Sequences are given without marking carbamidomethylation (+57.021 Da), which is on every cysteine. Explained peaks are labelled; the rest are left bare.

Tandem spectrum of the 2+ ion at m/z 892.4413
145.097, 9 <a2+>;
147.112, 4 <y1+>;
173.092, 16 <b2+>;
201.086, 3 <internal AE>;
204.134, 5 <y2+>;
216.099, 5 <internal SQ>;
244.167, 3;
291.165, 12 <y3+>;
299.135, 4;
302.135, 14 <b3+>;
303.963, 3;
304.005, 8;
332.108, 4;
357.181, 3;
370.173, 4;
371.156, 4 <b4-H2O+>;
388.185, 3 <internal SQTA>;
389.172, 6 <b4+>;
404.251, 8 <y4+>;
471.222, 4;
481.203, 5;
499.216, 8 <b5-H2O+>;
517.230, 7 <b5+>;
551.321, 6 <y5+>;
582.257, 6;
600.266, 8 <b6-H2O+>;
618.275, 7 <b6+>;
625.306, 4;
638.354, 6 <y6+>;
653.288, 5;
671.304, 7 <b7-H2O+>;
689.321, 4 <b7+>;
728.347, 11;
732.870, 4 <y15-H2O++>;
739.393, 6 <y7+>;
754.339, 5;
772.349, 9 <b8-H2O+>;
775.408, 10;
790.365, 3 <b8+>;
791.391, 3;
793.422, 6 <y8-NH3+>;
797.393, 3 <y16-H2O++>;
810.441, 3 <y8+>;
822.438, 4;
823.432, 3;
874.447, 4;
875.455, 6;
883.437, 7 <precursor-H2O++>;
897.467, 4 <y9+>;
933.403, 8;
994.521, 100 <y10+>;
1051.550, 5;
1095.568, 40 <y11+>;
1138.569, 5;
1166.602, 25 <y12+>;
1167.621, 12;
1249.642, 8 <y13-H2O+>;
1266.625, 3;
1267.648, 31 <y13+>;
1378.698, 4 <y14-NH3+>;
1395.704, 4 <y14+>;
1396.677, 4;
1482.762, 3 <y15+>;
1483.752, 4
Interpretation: TAESQTATPSATSFLSGK, 99%
Theoretical neutral mass: 1782.8636 Da | Error: +2.5 ppm | Matched intensity: 74% | Backbone bonds with an ion: 16 of 17 | From protein: Double-stranded RNA-specific adenosine deaminase (ADAR, A0AAA9S255) | Taxon: Bos taurus | Order not shown by the fragments: T1-A2

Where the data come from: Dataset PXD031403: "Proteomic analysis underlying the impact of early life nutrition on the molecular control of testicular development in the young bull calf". Organism: Bos taurus. Cleavage enzyme: trypsin. Instrument: Q Exactive (fragmentation by HCD).